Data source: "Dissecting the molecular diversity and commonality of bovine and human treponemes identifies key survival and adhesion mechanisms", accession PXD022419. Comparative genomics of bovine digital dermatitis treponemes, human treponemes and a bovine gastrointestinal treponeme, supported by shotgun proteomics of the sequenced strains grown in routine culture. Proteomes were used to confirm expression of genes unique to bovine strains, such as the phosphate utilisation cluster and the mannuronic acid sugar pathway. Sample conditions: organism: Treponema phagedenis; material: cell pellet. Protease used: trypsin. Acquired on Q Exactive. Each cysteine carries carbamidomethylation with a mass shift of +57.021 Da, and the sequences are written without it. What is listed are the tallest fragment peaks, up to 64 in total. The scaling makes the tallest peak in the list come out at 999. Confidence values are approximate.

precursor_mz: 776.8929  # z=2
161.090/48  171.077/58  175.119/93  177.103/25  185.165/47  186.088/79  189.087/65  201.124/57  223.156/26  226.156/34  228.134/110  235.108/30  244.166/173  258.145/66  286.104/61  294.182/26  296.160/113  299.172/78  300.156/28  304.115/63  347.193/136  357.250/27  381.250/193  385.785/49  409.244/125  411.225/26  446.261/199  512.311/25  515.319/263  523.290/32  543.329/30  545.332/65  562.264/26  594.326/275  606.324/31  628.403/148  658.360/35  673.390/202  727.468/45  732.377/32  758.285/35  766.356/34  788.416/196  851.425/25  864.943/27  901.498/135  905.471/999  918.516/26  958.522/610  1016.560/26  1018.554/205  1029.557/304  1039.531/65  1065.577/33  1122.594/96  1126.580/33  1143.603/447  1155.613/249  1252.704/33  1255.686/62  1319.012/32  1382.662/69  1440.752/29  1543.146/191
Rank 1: STGNAGFFIDWIPK (high)
Mods: none
Elemental formula: C74H105N17O20
Calculated monoisotopic mass: 1551.7722 Da
Intensity explained: 9%
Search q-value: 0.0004
Protein: Outer membrane protein beta-barrel domain-containing protein (FUT82_03755, A0A0B7GZJ6)
Position in protein: 189-202
Peak annotations:
a2	161.090
b2-H2O	171.077
b2	189.087
y2-H2O	226.156
y2	244.166
y3	357.250
y4	543.329
y5	658.360
y7	918.516
y8	1065.577
y9	1122.594